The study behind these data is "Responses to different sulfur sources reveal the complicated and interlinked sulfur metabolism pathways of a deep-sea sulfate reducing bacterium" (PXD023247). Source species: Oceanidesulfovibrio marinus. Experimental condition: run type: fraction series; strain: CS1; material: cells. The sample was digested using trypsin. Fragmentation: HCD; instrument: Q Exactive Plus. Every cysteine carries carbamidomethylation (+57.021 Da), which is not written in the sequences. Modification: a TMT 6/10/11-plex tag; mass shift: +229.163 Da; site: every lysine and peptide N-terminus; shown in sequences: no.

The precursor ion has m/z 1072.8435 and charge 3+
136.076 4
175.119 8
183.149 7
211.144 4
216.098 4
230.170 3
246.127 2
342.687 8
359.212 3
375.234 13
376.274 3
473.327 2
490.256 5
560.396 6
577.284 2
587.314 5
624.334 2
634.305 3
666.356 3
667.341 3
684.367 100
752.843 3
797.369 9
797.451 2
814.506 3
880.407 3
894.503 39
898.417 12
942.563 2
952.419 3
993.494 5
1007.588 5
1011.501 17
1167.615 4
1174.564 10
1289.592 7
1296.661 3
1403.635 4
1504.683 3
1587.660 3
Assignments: Y immonium 136.076; y1 175.119; internal LP-28 183.149; internal LP 211.144; internal NT 216.098; tag ion 230.170; y6^2 342.687; b1 359.212; y3 375.234; b2 490.256; b3 577.284; y5 587.314; b4 634.305; y6-18 666.356; y6-17 667.341; y6 684.367; b5 797.369; y7 797.451; b6-18 880.407; y8 894.503; b6 898.417; b7-18 993.494; y9 1007.588; b7 1011.501; y10 1167.615; b8 1174.564; b9 1289.592; y11 1296.661; b10 1403.635; b11 1504.683
Likeliest peptide: EMSGYTIYDNTSNNTECLPLPPDSLR
Match confidence: firm
Alternative assignments: none in contention
Molecular formula: C134[13C]4H215N34[15N]O49S2
Share of listed intensity explained: 91%
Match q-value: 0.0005